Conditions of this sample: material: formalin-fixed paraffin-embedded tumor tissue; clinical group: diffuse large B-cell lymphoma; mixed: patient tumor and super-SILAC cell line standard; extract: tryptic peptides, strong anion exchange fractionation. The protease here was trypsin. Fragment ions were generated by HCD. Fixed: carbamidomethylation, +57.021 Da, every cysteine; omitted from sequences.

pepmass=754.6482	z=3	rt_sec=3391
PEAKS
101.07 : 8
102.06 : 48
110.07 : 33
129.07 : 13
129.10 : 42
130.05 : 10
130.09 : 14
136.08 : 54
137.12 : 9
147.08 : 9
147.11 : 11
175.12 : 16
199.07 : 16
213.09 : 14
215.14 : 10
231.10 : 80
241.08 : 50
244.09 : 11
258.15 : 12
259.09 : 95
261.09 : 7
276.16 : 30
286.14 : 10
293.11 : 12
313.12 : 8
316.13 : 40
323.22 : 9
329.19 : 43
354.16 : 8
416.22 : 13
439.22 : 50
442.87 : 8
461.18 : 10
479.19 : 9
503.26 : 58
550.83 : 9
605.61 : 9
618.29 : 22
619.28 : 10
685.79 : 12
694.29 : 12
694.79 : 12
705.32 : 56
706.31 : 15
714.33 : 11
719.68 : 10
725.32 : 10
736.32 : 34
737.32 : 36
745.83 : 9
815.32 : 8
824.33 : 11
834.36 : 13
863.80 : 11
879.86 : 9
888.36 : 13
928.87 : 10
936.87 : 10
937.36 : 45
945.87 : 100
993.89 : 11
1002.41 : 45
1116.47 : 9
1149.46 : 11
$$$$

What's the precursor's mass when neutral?
The neutral mass is 2260.923 Da, from (m/z − 1.00728) × 3.

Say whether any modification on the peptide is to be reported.
Yes, namely deamidation on N4.

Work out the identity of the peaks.
175.12 y1 +R
329.19 y3 +PG
416.22 y4 +S
503.26 y5 +S
618.29 y6 +D
705.32 y7 +S
834.36 y8 +E
1149.46 y11 +NSN
694.29 y13²⁺ +HT
824.33 y15²⁺ +ME
888.36 y17²⁺ +GA
945.87 y18²⁺ +N[Deamidated]
1002.41 y19²⁺ +L
259.09 b2 +EE
685.79 y13-NH3²⁺
815.32 y15-H2O²⁺
879.86 y17-NH3²⁺
936.87 y18-H2O²⁺
937.36 y18-NH3²⁺
993.89 y19-NH3²⁺
241.08 b2-H2O
354.16 b3-H2O
102.06 a1
231.10 a2
101.07 internal GA-CO
129.07 internal GA
244.09 internal NE
261.09 internal ME
286.14 internal LN[Deamidated]G
110.07 imm H
694.79 y13²⁺ M+1

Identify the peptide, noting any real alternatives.
EELN[Deamidated]GAMEHTNSNESDSSPGR 99%